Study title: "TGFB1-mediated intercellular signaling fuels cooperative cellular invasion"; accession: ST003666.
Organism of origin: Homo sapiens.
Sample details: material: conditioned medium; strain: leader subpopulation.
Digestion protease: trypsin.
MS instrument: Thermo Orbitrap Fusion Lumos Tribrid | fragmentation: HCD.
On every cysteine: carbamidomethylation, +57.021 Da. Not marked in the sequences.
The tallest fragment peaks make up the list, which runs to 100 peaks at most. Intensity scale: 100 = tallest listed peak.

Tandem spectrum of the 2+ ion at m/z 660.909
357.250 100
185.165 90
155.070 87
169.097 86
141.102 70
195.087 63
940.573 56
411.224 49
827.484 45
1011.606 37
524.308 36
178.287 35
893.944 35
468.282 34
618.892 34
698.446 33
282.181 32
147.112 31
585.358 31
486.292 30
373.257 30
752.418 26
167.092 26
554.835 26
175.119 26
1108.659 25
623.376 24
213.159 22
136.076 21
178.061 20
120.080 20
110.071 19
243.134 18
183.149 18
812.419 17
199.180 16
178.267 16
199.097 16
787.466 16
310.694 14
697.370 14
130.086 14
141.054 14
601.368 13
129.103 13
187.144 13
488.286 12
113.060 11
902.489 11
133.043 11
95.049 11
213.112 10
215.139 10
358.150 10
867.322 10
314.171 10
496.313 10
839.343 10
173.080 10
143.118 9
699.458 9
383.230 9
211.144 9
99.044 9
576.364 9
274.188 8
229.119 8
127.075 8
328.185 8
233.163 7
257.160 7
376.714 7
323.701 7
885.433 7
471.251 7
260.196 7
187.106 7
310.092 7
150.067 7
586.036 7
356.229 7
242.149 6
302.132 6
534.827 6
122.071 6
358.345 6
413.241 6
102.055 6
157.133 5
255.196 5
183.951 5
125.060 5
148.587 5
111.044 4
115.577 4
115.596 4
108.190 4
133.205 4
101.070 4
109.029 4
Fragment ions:
- y1, 147.112
- y2, 260.196
- y3, 357.250
- y4, 486.292
- y5, 585.358
- y6, 698.446
- y7, 827.484
- y8, 940.573
- y9, 1011.606
- y10, 1108.659
- y10 2+, 554.835
- b2, 213.159
- b6, 623.376
- y1-H2O, 129.103
- y1-NH3, 130.086
- y4-H2O, 468.282
- a2, 185.165
- IPA internal, 282.181
- ALE internal, 314.171
- PALE internal, 411.224
- PALEL internal, 524.308
- E immonium, 102.055
Ranked matches:
* VIPALELVEPIK [99%]
Modifications: none; Calculated monoisotopic mass: 1319.8064 Da; Share of listed intensity explained: 39%; Cleavages seen: 10 of 11; Source protein: Prosaposin (PSAP, P07602); Protein positions: 292-303; Organism: Homo sapiens; Specificity: one end was not made by the enzyme